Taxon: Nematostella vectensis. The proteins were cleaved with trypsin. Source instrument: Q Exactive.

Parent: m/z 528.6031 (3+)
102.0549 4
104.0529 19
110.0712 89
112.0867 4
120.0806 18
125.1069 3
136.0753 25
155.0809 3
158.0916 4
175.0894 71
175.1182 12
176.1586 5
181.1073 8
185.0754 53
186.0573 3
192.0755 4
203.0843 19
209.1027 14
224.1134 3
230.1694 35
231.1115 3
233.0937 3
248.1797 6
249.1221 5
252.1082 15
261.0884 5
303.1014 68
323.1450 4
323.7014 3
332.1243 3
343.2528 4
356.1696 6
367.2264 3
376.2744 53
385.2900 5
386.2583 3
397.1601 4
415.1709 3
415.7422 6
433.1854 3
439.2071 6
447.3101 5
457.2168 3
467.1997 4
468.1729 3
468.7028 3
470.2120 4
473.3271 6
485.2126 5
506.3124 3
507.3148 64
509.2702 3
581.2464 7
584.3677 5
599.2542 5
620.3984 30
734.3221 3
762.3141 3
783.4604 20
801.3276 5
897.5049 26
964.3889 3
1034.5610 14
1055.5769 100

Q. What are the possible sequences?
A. AMEFAHNYLMK[TMT6plex] (confidence 99%)

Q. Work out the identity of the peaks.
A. 102.05 -> imm(E), 104.05 -> imm(M), 110.07 -> imm(H), 120.08 -> imm(F), 136.08 -> imm(Y), 175.09 -> a2, 181.11 -> int AH-CO, 185.08 -> b2-H2O, 203.08 -> b2, 209.10 -> int AH, 224.11 -> int HN-CO, 230.17 -> intact tag, 233.09 -> int ME-CO, 252.11 -> int HN, 261.09 -> int ME, 323.15 -> int AHN, 332.12 -> b3, 356.17 -> int FAH, 376.27 -> y1, 415.17 -> int HNY, 470.21 -> int FAHN, 485.21 -> int EFAH, 507.31 -> y2, 509.27 -> y6-NH3++, 620.40 -> y3, 783.46 -> y4, 801.33 -> b7, 897.50 -> y5, 964.39 -> b8, 1034.56 -> y6

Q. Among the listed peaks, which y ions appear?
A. y1, y2, y3, y4, y5 and y6.